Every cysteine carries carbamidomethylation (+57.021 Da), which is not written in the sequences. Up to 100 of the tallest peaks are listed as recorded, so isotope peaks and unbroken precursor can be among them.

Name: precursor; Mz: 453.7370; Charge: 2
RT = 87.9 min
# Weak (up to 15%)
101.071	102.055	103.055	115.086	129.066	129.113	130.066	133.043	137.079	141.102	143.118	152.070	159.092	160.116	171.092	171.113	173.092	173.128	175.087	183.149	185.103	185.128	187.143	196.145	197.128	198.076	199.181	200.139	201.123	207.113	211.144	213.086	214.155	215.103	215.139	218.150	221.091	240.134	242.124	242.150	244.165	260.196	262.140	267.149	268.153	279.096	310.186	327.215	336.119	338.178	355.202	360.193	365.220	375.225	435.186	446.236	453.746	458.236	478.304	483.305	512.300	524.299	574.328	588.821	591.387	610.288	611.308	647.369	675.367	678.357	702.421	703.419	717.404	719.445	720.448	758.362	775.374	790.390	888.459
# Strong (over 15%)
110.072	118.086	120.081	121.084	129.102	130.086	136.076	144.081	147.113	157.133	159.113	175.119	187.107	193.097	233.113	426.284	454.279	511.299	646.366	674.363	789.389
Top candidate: (+27.99)-RGIVGYDV
Chance of being right: 75%
Alternatives: something unlisted 25%
Interpreted peaks: y1 at 118.086, y2 at 233.113, b1 at 185.103, b2 at 242.124, b5 at 511.299, b6 at 674.363, b7 at 789.389, y2-18 at 215.103, y4-18 at 435.186, b3-17 at 338.178, a3 at 327.215, a5 at 483.305, a6 at 646.366, internal-GYD at 336.119, imm(R) at 129.113, imm(Y) at 136.076, imm(Y) iso1 at 137.079, b5 iso1 at 512.300, a6 iso1 at 647.369, b6 iso1 at 675.367, b7 iso1 at 790.390

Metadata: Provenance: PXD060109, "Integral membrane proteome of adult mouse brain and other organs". Species sampled: Mus musculus. The sample: genotype: wild type; material: heart; extract: integral membrane fraction (carbonate-extracted); time: adult. Peptides were generated by digestion with trypsin.